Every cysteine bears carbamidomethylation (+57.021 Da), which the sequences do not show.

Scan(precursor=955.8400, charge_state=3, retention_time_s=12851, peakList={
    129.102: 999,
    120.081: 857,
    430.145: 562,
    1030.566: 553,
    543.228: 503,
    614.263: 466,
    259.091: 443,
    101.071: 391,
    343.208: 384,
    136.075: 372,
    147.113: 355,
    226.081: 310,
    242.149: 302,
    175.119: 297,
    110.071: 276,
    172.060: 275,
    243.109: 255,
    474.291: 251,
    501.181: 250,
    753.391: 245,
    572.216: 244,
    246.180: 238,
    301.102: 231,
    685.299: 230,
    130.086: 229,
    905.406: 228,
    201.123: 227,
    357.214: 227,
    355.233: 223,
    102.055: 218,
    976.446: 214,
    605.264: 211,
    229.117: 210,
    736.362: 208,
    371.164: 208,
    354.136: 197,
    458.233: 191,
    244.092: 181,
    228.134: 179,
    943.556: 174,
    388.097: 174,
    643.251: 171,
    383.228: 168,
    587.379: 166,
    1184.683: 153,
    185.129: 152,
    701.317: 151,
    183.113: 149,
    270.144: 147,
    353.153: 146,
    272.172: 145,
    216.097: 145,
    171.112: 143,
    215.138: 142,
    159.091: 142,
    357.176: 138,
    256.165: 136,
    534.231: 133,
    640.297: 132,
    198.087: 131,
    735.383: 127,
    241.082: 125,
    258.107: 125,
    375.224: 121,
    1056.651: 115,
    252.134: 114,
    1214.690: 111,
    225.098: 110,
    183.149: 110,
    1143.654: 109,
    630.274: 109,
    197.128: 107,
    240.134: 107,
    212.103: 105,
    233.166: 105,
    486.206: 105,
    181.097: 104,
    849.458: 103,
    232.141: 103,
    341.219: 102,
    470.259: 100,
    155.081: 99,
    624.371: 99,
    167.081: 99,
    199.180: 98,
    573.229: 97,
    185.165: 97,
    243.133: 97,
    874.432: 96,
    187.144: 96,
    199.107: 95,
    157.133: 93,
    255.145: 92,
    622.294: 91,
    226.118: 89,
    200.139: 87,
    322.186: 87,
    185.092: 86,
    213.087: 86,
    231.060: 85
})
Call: QNQPTAIIQVEDQNTGAIENIIVEVK picked at isotope +1
Match confidence: 0.90
Modified residues: none | Calculated mass: 2863.4927 Da | Species: Homo sapiens
Peak labels: 147.113: y1; 246.180: y2; 375.224: y3; 474.291: y4; 587.379: y5; 943.556: y8; 1056.651: y9; 1184.683: y11; 243.109: b2; 371.164: b3; 640.297: b6; 753.391: b7; 129.102: y1-H2O; 130.086: y1-NH3; 357.214: y3-H2O; 225.098: b2-H2O; 226.081: b2-NH3; 353.153: b3-H2O; 354.136: b3-NH3; 622.294: b6-H2O; 735.383: b7-H2O; 736.362: b7-NH3; 849.458: b8-NH3; 101.071: a1; 242.149: internal GAI; 252.134: internal PTA-H2O; 270.144: internal PTA; 341.219: internal IQV; 355.233: internal IIQ; 357.176: internal QVE; 383.228: internal PTAI; 470.259: internal IQVE; 624.371: internal PTAIIQ; 102.055: imm. E

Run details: Sample origin: Homo sapiens. Conditions of this sample: material: peripheral blood mononuclear cells; treatment: inflammatory stimulation; extract: nuclear proteins; method: Q Exactive LC-MS/MS. Protease used: trypsin. Fragmentation mode: HCD.